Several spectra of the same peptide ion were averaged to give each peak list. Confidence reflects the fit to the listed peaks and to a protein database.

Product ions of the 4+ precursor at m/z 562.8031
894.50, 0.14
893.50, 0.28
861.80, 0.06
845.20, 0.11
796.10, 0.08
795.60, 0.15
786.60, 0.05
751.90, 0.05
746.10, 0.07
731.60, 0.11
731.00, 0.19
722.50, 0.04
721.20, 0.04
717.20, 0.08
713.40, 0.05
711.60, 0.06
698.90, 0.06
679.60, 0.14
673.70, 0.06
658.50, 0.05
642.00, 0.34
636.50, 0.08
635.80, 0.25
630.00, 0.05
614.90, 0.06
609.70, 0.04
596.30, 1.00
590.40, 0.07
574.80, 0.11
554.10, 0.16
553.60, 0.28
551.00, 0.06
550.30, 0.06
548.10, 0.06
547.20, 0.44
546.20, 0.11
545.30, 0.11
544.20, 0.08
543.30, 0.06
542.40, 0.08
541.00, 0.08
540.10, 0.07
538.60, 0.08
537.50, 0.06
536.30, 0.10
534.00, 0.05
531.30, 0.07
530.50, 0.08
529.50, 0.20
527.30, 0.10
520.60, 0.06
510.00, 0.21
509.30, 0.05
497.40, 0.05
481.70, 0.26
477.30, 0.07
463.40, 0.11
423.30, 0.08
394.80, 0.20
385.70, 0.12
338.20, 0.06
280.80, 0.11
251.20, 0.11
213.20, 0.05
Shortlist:
- VLIHPVVGM[Oxidation]TKPGDIDHFTR (firm)
Formula: C101H162N28O28S; Calculated monoisotopic mass: 2247.1834 Da; Intensity explained: 44%; Residues the ladder does not order: V1-L2, P5-V6, G8-K11, P12-D14, I15-H17, F18-R20
Assigned peaks: 596.30 [b11 2+ or y16 3+], 642.00 [y17 3+], 893.50 [y16 2+], 481.70 [b9 2+ or b14-H2O 3+], 529.50 [y9 2+], 394.80 [y6 2+], 731.00 [b14 2+], 795.60 [y14 2+], 679.60 [y18 3+], 280.80 [b5 2+ or y4 2+], 845.20 [b16 2+ or y15 2+], 463.40 [b4], 542.40 [b5-H2O or y4-H2O], 423.30 [y3], 717.20 [y12 2+ or y19 3+], 746.10 [y13 2+], 213.20 [b2]

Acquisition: Sampled organism(s): Schizosaccharomyces pombe. The method of fragmentation was CID. Fragments were measured at unit resolution, so match them within 0.5 m/z.